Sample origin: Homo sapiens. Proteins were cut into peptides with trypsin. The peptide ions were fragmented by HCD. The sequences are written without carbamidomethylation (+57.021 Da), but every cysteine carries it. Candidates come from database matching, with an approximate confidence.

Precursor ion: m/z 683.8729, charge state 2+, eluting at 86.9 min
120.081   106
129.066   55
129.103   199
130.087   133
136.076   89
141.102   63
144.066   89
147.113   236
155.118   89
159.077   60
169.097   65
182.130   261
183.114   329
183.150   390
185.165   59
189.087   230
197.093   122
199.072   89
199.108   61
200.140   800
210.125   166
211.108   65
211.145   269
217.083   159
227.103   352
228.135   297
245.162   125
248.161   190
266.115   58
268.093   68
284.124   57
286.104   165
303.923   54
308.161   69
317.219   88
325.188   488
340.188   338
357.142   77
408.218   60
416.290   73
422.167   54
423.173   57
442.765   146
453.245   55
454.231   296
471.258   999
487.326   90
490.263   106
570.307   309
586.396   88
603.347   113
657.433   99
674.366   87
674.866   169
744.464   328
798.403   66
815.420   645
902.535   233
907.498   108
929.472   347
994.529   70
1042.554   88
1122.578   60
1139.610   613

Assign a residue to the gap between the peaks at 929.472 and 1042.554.
Here the gap is 113.082, a match for leucine or isoleucine (L/I) with its residue mass of 113.084.

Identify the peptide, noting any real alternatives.
- QVPLNPDLNQTK, probability 0.99

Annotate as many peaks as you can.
[(129.103, "y1-18"), (130.087, "y1-17"), (147.113, "y1"), (183.150, "internal PL-28"), (200.140, "a2"), (210.125, "b2-18"), (211.108, "b2-17"), (211.145, "internal PL"), (228.135, "b2"), (248.161, "y2"), (308.161, "b3-17"), (325.188, "b3"), (408.218, "y7(2+)"), (490.263, "y4"), (570.307, "y10(2+)"), (603.347, "y5"), (674.866, "p-18(2+)"), (798.403, "y7-17"), (815.420, "y7"), (929.472, "y8"), (1042.554, "y9"), (1122.578, "y10-17"), (1139.610, "y10")]

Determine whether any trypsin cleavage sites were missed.
None.

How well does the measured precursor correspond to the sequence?
The m/z should be 683.8699 in theory, so the error is +4.4 ppm.